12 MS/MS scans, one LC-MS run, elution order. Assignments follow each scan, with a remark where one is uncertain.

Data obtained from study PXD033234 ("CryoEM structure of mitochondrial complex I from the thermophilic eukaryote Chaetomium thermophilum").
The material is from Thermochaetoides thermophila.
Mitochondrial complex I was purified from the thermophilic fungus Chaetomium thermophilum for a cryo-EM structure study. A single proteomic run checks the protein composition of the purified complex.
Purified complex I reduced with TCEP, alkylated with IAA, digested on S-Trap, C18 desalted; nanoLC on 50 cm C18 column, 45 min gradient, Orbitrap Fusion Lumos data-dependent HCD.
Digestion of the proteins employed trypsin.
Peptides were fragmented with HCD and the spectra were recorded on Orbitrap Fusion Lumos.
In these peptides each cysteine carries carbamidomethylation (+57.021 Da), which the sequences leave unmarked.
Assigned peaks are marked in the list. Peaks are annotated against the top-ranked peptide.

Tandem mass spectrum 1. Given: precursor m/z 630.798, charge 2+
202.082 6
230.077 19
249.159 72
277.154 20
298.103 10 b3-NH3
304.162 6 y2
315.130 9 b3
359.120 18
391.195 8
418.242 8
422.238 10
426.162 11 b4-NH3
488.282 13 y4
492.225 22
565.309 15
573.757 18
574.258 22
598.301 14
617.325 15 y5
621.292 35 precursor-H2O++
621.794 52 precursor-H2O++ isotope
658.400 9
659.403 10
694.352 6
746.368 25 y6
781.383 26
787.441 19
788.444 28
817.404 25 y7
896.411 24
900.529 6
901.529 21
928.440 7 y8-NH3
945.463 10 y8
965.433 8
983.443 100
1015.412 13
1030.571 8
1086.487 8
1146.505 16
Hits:
1. QGEQAEEALER as its M+1 isotope | near certain, 99%
Protein match: Putative phosphatidylinositol transporter protein (CTHT_0017550, G0S2K5)

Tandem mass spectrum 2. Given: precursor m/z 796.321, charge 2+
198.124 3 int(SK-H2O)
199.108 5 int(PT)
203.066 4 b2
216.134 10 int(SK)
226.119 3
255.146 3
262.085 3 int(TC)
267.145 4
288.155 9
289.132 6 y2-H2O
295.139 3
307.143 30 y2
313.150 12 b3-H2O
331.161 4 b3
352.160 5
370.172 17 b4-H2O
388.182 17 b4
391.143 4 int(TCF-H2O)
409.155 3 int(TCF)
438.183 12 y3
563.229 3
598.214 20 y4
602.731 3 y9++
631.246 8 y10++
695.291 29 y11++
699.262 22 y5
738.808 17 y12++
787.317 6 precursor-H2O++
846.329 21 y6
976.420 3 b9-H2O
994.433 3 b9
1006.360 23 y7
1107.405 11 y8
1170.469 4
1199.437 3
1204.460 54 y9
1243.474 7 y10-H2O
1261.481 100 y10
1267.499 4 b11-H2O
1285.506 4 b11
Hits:
1. DSKGPTCFTCMCK | near certain, 99%
Protein match: Vacuolar sorting protein Vps3844 C-terminal domain-containing protein (CTHT_0074560, G0SI55)

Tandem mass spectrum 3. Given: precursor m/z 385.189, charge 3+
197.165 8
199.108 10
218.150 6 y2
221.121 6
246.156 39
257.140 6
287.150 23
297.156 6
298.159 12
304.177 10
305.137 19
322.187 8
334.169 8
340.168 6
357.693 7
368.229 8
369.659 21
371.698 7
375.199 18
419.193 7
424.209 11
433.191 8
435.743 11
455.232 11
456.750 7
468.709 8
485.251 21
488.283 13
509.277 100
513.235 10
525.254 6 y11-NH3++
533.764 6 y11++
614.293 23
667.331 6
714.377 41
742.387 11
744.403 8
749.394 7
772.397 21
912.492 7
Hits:
1. SGNAVGLEVAAK with a calcium ion in place of two protons (+37.947 Da) (unlocalised) | long shot, 30%
2. something else | likely, 70%

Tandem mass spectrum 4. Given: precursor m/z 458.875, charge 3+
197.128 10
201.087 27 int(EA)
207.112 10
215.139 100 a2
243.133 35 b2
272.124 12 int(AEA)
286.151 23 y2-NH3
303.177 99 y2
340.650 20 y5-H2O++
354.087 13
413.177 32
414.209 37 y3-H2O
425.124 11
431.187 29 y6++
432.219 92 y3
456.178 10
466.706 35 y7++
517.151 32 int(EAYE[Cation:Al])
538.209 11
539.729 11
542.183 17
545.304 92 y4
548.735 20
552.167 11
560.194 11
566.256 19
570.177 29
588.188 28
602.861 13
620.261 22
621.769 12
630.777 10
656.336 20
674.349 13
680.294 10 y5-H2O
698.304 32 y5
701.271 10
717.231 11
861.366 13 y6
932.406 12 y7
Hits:
1. LEAEAYELEQR plus an aluminium ion in place of three protons (+23.958 Da), site not determined | very likely, 90%
Protein match: ATP synthase subunit 4 (CTHT_0003360, G0RZL3)

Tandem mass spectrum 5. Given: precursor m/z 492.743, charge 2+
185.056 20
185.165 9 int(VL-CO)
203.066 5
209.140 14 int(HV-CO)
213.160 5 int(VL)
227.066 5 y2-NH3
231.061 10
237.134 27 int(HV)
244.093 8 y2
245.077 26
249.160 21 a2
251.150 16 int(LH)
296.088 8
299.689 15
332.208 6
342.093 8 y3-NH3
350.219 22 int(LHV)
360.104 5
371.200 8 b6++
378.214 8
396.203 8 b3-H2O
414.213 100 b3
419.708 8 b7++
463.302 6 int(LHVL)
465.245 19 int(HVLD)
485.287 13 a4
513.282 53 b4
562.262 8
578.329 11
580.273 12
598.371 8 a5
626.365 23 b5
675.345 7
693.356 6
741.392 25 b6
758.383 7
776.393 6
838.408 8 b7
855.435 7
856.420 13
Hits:
1. YLHVLDD[Dehydrated]Q | very likely, 85%
2. something else | long shot, 15%
Protein match: NADH dehydrogenase (Ubiquinone)-like protein (CTHT_0048740, G0SB35)

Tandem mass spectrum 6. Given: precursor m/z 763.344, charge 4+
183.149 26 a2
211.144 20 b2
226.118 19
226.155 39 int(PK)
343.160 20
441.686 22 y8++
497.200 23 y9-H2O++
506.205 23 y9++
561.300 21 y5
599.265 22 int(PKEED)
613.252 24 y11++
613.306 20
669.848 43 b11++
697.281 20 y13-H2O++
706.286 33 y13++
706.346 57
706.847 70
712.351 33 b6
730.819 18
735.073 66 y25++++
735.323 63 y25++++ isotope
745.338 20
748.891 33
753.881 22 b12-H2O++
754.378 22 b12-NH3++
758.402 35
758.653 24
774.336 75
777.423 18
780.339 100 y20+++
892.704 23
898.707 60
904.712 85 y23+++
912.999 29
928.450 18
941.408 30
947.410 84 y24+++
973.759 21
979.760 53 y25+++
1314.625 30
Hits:
1. LPKEEDERVLEWDGEVDEGPELEGSR, carrying a calcium ion in place of two protons (+37.947 Da) at an undetermined site | toss-up, 40%
2. something else | toss-up, 60%

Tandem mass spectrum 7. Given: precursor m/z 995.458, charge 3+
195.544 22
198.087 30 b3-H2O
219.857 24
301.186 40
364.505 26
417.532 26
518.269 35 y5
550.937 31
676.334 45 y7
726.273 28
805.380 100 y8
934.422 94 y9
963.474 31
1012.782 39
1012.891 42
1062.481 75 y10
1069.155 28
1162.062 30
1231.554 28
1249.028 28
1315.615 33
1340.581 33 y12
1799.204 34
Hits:
1. ASGIDPAAFKDDDLLNDYQEESAGSAQR as its M+1 isotope | toss-up, 60%
2. something else | toss-up, 40%

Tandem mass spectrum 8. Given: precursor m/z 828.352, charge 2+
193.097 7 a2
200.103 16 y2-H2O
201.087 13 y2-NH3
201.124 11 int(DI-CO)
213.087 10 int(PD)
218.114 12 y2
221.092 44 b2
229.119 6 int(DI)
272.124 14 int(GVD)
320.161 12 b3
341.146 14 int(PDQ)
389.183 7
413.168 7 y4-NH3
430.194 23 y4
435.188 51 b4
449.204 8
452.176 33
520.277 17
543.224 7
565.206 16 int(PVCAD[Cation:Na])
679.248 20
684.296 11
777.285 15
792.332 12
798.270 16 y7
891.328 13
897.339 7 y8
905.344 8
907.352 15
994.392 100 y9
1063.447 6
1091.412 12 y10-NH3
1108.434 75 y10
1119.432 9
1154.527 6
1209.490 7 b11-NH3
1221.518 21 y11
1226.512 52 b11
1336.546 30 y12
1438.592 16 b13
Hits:
1. YGVDINPVCADPDQA plus a sodium ion in place of a proton (+21.982 Da), site not determined | very likely, 90%
Protein match: NADH-ubiquinone oxidoreductase-like protein (CTHT_0016630, G0S2B3)

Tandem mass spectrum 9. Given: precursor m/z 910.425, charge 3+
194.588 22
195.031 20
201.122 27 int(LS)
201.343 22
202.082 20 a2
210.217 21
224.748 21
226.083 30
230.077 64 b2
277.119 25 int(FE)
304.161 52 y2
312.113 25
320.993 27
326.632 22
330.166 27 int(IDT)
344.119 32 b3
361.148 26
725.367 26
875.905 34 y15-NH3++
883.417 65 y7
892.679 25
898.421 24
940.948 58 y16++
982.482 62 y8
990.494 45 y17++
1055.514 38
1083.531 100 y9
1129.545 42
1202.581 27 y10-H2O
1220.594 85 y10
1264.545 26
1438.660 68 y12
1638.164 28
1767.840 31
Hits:
1. NDNQFEVIDTLSMHTVSYSLEER as its M+2 isotope | near certain, 99%
Protein match: Putative complex I protein (CTHT_0052220, G0SDL6)

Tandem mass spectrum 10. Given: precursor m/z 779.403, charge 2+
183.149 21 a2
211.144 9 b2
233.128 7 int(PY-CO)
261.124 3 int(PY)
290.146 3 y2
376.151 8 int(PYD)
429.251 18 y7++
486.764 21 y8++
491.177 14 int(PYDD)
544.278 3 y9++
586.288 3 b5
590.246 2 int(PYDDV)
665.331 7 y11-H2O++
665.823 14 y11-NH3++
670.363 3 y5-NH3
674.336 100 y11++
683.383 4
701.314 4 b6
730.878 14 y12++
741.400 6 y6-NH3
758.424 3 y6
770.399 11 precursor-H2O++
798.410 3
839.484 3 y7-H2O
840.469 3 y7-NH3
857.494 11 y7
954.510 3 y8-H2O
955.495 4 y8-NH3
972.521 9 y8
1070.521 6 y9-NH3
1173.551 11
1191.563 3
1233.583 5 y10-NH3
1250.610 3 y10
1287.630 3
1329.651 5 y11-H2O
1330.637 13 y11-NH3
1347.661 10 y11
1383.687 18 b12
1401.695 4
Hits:
1. PLPYDDVAQLRDR | near certain, 99%
Protein match: NADH-ubiquinone oxidoreductase 78 kDa subunit, mitochondrial (CTHT_0005960, G0RYA1)

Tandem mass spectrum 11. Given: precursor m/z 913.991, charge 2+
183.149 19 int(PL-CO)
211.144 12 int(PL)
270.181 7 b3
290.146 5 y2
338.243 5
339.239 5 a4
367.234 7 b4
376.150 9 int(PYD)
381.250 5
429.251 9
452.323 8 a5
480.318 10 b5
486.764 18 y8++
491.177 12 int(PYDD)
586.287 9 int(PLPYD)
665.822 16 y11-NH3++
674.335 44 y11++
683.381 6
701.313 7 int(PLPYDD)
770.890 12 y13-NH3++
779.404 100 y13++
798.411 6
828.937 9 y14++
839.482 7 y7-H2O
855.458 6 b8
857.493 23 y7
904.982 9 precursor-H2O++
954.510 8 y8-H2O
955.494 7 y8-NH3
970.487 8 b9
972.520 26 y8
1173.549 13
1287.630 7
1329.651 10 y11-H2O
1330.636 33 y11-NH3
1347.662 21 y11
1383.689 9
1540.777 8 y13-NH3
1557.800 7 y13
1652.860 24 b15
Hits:
1. LGVPLPYDDVAQLRDR | near certain, 99%
Protein match: NADH-ubiquinone oxidoreductase 78 kDa subunit, mitochondrial (CTHT_0005960, G0RYA1)

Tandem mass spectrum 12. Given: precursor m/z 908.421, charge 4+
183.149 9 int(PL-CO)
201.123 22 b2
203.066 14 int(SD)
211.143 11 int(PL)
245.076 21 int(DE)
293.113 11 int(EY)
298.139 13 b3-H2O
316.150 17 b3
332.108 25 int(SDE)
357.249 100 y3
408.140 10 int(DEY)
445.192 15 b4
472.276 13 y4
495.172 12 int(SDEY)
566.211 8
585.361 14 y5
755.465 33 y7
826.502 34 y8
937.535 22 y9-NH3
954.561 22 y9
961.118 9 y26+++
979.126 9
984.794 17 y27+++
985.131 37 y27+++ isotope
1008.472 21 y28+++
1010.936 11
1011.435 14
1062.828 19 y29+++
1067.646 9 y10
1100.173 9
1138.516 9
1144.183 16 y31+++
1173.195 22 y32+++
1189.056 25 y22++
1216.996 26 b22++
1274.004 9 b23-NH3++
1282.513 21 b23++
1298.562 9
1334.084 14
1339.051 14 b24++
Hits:
1. ISDEYAADFNKGFNSATGEYVDMIQAGILDPLK with a calcium ion in place of two protons (+37.947 Da); the site is not settled | very likely, 90%
Protein match: Mitochondrial heat shock protein 60-like protein (CTHT_0006080, G0RYB3)